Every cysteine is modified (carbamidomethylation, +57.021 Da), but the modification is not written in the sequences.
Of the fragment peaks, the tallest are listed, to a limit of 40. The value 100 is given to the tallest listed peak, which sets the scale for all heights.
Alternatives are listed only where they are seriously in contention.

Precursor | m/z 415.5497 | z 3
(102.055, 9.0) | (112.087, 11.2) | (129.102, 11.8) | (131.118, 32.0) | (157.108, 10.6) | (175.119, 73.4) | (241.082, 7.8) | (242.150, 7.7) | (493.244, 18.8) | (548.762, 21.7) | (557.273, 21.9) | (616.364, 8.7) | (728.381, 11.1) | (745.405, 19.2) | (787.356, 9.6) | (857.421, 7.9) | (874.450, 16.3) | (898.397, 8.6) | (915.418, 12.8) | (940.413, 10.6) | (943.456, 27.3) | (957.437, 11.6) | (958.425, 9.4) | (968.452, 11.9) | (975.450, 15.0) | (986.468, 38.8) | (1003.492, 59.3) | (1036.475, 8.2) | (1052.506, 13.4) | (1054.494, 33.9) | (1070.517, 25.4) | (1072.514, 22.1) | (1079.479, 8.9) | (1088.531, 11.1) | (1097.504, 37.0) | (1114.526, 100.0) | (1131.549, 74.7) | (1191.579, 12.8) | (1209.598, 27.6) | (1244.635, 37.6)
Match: LQEEERERR 99%
Mods: none; Calculated monoisotopic mass: 1243.6269 Da; Intensity explained: 62%; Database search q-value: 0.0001; Organism: Homo sapiens; Measured neutral mass: 1243.627 Da; Order not fixed by the main ion series: R6-R8
Ions assigned:
imm E	102.055
imm R-NH3	112.087
y1-H2O	157.108
y1	175.119
b2	242.150
y7-H2O²⁺	493.244
y8-H2O²⁺	557.273
y4	616.364
y5-NH3	728.381
y5	745.405
y6-NH3	857.421
y6	874.450
y7-NH3	986.468
y7	1003.492
b8-H2O	1052.506
b8	1070.517
y8-NH3	1114.526
y8	1131.549
prec	1244.635

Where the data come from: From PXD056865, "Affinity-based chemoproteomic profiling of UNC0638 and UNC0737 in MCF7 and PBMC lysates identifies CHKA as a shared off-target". The biological material was derived from Homo sapiens. Conditions of this sample: strain: peripheral blood mononuclear cells; material: whole cell lysate; extract: affinity pull-down on immobilised UNC0965 (biotinylated UNC0638). Peptides were generated by digestion with trypsin. For these measurements the instrument was Q Exactive. Charge deconvolution was applied to those fragments whose charge was readable.